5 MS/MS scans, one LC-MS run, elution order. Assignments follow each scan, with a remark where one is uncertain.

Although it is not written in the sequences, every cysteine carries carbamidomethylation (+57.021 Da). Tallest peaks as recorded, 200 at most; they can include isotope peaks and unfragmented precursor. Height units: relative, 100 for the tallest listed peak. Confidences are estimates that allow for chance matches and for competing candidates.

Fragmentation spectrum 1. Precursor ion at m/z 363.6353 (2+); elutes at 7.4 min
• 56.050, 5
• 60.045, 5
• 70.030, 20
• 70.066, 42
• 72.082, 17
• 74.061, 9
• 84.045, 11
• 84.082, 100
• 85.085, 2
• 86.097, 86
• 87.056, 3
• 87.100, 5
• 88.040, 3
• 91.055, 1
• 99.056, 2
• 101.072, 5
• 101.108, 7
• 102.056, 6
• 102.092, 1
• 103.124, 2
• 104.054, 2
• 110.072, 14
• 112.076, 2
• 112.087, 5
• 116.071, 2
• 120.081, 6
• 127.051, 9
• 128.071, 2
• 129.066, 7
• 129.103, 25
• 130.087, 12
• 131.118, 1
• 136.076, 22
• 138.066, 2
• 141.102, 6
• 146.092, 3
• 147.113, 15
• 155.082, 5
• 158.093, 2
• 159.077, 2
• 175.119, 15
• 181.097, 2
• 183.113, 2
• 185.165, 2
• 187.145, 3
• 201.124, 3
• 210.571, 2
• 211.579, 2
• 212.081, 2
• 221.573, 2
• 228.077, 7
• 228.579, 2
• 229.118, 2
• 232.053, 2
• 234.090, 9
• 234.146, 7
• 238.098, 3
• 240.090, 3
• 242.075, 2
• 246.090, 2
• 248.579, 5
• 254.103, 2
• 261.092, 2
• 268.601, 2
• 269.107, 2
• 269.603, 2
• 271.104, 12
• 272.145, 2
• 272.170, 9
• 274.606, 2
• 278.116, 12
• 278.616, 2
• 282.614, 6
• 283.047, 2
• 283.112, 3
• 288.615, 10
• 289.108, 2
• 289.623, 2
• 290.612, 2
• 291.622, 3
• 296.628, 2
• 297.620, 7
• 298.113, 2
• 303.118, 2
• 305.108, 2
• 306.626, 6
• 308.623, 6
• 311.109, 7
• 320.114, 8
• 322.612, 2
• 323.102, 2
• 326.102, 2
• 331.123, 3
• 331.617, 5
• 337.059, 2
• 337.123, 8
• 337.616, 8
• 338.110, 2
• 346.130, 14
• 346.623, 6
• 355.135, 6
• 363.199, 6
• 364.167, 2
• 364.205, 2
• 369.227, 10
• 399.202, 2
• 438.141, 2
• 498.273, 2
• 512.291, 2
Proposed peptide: no confident match

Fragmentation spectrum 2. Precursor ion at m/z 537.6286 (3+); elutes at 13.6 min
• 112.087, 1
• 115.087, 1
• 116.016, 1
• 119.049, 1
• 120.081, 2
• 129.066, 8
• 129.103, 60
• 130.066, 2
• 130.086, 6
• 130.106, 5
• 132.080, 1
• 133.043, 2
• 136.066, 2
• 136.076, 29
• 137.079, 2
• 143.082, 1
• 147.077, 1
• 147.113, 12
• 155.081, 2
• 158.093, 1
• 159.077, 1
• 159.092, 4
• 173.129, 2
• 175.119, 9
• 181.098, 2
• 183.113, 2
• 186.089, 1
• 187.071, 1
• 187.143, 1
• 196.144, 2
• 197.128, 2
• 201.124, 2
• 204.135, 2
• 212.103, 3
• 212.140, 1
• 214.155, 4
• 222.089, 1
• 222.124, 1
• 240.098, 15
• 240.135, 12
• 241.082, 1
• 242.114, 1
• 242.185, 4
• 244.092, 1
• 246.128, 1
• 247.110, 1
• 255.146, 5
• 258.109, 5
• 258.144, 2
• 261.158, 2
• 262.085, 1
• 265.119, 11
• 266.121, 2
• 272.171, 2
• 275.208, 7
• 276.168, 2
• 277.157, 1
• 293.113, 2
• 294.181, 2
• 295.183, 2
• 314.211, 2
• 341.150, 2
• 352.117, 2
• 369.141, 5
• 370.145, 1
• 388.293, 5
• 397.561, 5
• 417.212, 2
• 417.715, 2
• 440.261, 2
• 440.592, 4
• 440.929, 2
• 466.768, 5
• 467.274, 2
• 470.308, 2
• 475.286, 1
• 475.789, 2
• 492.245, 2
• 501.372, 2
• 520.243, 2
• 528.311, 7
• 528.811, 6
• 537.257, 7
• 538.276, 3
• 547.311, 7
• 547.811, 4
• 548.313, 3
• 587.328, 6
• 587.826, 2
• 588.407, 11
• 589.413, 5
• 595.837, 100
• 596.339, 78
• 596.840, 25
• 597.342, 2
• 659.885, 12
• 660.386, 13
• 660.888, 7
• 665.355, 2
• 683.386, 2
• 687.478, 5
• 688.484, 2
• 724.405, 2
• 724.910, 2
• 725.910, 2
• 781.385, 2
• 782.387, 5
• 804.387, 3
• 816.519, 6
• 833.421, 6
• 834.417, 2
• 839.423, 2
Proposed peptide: none found

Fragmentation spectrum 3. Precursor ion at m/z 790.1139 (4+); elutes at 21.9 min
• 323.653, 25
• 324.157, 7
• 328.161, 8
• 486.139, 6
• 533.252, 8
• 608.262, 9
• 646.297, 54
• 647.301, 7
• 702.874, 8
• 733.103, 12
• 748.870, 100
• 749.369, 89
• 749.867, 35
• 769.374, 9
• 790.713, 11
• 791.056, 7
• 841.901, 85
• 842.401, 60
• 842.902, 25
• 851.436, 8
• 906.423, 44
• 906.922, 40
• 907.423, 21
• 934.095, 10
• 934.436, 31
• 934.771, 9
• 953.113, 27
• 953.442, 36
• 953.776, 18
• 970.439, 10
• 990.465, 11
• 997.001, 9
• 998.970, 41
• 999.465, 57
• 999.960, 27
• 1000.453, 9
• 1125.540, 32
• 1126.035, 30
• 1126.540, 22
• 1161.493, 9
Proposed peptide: no reliable match

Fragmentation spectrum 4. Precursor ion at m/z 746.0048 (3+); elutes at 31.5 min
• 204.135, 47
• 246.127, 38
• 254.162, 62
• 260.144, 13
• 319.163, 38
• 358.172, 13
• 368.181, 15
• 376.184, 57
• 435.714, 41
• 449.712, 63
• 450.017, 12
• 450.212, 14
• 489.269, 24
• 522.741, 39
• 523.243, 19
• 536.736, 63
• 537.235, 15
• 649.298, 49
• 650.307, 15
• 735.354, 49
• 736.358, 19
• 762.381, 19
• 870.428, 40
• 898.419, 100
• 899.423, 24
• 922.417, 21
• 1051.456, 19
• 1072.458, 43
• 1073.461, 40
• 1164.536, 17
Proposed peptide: no peptide assigned

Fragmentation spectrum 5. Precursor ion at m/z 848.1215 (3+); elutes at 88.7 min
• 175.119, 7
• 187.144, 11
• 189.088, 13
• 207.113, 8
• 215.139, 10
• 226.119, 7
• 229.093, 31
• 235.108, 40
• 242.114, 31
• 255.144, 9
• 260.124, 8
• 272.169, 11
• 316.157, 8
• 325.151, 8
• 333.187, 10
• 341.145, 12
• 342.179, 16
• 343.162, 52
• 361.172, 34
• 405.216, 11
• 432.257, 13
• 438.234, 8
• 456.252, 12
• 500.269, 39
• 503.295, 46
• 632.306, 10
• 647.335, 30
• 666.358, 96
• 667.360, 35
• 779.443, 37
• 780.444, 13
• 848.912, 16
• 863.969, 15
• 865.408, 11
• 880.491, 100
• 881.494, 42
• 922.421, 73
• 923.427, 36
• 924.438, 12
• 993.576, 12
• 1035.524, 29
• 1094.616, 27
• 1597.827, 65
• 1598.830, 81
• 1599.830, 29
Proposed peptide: no peptide assigned

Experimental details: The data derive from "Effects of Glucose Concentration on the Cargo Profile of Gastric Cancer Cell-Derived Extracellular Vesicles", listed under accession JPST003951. In terms of species, the sample is from Mus musculus. Conditions of this sample: strain: GAN-KP gastric cancer cells; material: extracellular vesicles from conditioned medium. Enzyme: trypsin. Spectra from Q Exactive.